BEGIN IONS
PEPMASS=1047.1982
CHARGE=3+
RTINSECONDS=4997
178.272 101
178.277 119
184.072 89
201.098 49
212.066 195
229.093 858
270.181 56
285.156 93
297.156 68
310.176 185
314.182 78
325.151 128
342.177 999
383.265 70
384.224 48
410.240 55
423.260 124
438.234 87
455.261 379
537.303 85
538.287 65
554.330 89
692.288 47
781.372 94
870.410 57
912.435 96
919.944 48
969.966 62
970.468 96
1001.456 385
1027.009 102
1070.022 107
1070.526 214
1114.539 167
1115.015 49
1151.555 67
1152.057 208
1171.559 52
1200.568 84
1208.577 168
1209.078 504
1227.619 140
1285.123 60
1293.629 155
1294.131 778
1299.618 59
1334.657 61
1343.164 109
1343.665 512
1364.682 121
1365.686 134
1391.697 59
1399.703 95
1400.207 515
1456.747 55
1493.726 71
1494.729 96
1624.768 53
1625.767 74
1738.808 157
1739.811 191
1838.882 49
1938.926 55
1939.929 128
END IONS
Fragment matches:
310.176	y2
423.260	y3
538.287	y4
781.372	y6
1001.456	y8
1114.539	y9
1227.619	y10
1364.682	y11
1493.726	y12
1624.768	y13
1738.808	y14
1938.926	y16
969.966	y16^2
1070.022	y18^2
1151.555	y19^2
1208.577	y20^2
1293.629	y21^2
1343.164	y22^2
1399.703	y23^2
229.093	b2
342.177	b3
455.261	b4
554.330	b5
1285.123	y21-NH3^2
1334.657	y22-NH3^2
212.066	b2-NH3
325.151	b3-NH3
438.234	b4-NH3
537.303	b5-NH3
201.098	a2
314.182	a3
270.181	VK[Acetyl] internal
285.156	K[Acetyl]N internal
383.265	LVK[Acetyl] internal
384.224	VK[Acetyl]N internal
970.468	y16^2+i
1070.526	y18^2+i
1365.686	y11+i
1494.729	y12+i
1625.767	y13+i
1739.811	y14+i
ID: NNILVK[Acetyl]NYSLTVNMEHLIGYNEDIYK
Estimated confidence: 0.90
Chemical formula: C141H219N35O44S; Mass error: +1.0 ppm; Cleavages seen: 19 of 25; Protein: Minichromosome maintenance protein 5 (MCM5, P29496); Residues the ladder does not order: S9-L10, T11-V12, G19-Y20, N21-E22, Y25-K26

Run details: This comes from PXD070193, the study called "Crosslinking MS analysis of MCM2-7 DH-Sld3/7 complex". Taxon: Saccharomyces cerevisiae. Experimental condition: run type: fraction series; material: purified MCM2-7 double hexamer-Sld3/Sld7 protein complex; treatment: BS3 crosslinking; dose: 5 mM BS3; extract: tryptic peptides, size exclusion enriched crosslinked peptides; fraction: SEC fraction 8. Proteolysis was carried out with trypsin. Which instrument? Orbitrap Fusion Lumos.